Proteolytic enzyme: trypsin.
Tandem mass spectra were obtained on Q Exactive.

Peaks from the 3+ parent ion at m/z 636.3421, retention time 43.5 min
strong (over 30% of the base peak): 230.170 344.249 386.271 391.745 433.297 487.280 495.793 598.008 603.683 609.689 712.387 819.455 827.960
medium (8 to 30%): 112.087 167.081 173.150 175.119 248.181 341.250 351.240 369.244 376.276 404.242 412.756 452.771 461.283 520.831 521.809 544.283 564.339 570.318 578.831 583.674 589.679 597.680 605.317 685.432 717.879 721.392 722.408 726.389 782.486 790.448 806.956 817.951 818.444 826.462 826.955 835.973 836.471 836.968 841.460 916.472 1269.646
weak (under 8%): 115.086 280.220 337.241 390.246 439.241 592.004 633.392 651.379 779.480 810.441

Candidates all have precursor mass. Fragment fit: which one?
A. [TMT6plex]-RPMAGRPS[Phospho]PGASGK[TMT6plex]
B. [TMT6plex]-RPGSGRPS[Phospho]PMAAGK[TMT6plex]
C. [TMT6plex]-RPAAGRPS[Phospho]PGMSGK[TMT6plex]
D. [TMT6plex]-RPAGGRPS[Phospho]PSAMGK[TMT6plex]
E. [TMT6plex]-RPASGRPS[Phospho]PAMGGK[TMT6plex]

The answer is [TMT6plex]-RPAGGRPS[Phospho]PSAMGK[TMT6plex], option D.

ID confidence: 0.99
Ions assigned:
imm(R-NH3)	112.087
cleaved tag	230.170
y_1	376.276
b_1	386.271
b_6-NH3^2	404.242
b_6^2	412.756
y_2	433.297
int. PAGGR	439.241
b_7-NH3^2	452.771
b_7^2	461.283
b_8-H3PO4^2	495.793
y_3	564.339
p-H3PO4^3	603.683
b_5-NH3	651.379
y_13-H3PO4^2	712.387
y_5	722.408
y_6	819.455